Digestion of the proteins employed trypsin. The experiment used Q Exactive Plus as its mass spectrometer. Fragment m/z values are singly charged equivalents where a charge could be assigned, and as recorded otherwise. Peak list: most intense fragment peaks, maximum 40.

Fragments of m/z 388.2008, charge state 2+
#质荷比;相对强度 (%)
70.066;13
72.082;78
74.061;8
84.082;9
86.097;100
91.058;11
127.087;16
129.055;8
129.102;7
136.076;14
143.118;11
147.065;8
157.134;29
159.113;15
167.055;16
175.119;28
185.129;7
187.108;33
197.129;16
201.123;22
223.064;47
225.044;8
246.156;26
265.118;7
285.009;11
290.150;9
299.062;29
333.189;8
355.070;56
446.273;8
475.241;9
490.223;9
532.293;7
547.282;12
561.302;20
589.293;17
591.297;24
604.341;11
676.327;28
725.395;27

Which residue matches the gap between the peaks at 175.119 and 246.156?
The residue mass of alanine (A) is 71.037, which matches the gap of 71.037.

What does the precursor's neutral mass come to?
By the relation M = (m/z − 1.00728) × 2, M is 774.387 Da.

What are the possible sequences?
VSVEDAR
Match confidence: 0.98

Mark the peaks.
72.08 → immonium V
159.11 → a2
175.12 → y1
187.11 → b2
246.16 → y2
490.22 → y4
589.29 → y5
676.33 → y6

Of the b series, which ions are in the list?
b2.

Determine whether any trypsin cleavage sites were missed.
There are none.

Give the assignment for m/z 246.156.
The identity of the m/z 246.156 peak is y2: the last 2 residues (AR), charge 1+.